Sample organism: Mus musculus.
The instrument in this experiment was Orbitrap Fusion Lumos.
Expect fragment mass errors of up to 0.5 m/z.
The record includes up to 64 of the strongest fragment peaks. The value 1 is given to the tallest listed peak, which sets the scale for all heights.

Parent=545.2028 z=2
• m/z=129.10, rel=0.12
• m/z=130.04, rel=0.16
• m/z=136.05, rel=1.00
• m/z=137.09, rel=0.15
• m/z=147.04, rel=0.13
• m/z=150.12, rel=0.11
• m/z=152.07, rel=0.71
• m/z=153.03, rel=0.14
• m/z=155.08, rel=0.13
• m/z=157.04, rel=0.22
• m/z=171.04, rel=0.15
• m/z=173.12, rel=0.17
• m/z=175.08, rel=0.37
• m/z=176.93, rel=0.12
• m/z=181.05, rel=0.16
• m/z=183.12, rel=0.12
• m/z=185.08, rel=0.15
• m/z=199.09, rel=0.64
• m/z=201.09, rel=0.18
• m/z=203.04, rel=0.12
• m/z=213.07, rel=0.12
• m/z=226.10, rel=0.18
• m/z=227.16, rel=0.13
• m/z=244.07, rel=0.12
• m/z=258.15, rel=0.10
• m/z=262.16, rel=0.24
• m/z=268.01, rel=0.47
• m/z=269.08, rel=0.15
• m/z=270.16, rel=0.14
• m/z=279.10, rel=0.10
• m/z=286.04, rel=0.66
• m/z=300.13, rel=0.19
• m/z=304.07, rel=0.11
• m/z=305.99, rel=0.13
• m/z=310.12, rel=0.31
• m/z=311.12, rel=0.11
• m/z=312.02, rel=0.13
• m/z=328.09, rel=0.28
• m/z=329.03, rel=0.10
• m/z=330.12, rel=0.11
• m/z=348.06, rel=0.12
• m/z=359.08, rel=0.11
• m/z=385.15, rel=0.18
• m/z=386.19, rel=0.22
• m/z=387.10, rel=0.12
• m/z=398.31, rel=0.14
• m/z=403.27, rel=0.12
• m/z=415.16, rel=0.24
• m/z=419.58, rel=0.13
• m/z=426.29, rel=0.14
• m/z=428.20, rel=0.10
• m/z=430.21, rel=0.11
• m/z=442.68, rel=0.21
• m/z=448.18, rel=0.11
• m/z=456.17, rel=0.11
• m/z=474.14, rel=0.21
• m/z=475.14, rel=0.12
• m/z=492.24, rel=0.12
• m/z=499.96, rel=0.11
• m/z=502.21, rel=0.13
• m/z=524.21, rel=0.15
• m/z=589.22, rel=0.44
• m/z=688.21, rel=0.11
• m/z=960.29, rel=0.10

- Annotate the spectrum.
  175.08 (a2); 185.08 (b2-H2O); 199.09 (y2-H3PO4); 203.04 (b2); 279.10 (y2-H2O); 286.04 (b3-H2O); 304.07 (b3); 328.09 (y3-H3PO4); 385.15 (b4-H2O); 403.27 (b4); 415.16 (y4-H3PO4); 426.29 (y3); 502.21 (y5-H3PO4); 589.22 (y6-H3PO4); 688.21 (y7-H3PO4)

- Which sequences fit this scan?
  DSTVSSSET(ph)P [90%]

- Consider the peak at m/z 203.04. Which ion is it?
  m/z 203.04 represents b2, namely the first 2 residues (DS), charge 1+.

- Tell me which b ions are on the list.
  b2, b3 and b4.

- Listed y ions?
  y3.